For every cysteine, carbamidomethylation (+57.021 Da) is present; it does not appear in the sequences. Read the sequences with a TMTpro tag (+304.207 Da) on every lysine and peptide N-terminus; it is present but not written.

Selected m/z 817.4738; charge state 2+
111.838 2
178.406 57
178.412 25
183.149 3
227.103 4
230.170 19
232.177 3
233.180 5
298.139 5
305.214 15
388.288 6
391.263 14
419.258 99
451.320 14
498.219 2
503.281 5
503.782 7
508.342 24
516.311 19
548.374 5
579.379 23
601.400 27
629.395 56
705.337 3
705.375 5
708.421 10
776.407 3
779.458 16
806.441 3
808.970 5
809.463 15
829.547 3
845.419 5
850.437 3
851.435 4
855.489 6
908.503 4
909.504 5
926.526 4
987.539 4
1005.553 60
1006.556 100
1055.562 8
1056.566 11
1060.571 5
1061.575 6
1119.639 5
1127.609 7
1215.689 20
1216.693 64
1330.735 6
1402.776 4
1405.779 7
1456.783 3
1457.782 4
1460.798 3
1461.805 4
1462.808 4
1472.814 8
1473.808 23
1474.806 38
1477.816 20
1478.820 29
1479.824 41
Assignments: 451.320 [y1] | 508.342 [y2] | 579.379 [y3] | 708.421 [y4] | 779.458 [y5] | 908.503 [y6] | 1005.553 [y7] | 503.281 [y7++] | 1215.689 [y9] | 419.258 [b1] | 516.311 [b2] | 629.395 [b3] | 855.489 [b5] | 926.526 [b6] | 1055.562 [b7] | 987.539 [y7-H2O] | 909.504 [b6-NH3] | 391.263 [a1] | 601.400 [a3] | 227.103 [int PE] | 298.139 [int PEA] | 498.219 [int PEAEA] | 305.214 [intact tag]
Call: NPLPEAEAGK
ID confidence: very high
Other contenders: none close
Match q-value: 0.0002
Neutral mass: 1632.933 Da
Stretches of unproven order: none

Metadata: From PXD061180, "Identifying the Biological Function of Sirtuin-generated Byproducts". The sample was sourced from Homo sapiens. Cleaved with trypsin. Fragmentation by HCD; spectra measured on Orbitrap Fusion Lumos.